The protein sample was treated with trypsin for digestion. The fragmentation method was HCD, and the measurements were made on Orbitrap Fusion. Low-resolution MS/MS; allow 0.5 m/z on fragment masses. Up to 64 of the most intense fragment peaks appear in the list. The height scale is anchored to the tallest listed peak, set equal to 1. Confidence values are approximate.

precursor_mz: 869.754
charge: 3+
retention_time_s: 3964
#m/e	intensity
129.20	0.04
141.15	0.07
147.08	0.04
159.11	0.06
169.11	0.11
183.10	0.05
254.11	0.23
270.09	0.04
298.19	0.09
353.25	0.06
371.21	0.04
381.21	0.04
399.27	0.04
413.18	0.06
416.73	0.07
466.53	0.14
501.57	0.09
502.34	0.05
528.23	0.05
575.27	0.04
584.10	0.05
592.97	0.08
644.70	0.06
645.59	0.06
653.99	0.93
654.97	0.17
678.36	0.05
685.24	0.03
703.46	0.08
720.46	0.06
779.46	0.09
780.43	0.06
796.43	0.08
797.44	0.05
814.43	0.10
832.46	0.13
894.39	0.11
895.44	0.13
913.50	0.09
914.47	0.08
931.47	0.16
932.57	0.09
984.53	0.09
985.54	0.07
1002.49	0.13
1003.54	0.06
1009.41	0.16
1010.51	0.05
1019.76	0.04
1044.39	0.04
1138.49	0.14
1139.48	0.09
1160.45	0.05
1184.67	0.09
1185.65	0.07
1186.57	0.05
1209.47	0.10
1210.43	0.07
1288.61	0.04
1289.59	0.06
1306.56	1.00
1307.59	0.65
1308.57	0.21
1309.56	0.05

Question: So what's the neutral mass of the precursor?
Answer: 2606.240 Da, where the mass equals 3 times (m/z − 1.00728).

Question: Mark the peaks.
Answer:
y12 1306.56
y12++ 653.99
y12 isotope 1307.59
y9 1009.41
b9 931.47
y10 1138.49
b9++ 466.53
b10 1002.49
b8 832.46
b2-H2O 169.11
y8 894.39
y11 1209.47
b8-H2O 814.43
b10-H2O 984.53
b12-H2O 1184.67
y7 779.46
b9-H2O 913.50
y10 isotope 1139.48
b9 isotope 932.57
y13++ 703.46
b12-H2O++ 592.97
y11 isotope 1210.43
b12-H2O isotope 1185.65
b10 isotope 1003.54
a2 159.11
y22++ 1160.45
y6 678.36
y9 isotope 1010.51
y5 575.27
y1 147.08
y12-H2O 1288.61
b4-H2O 371.21
b3-H2O 270.09

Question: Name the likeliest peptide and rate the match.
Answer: VSTTENSLVALSVPAEDDTCNSQVK (confidence 0.99)

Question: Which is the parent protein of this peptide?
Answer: LIM domain and actin-binding protein 1 (Lima1, Q9ERG0), residues 323 to 347.

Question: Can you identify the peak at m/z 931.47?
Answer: Assignment for m/z 931.47: b9, i.e. the first 9 residues (VSTTENSLV), charge 1+.

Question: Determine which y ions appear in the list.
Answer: y1, y5, y6, y7, y8, y9, y10, y11, y12, y13 and y22.

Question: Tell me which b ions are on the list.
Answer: b8, b9 and b10.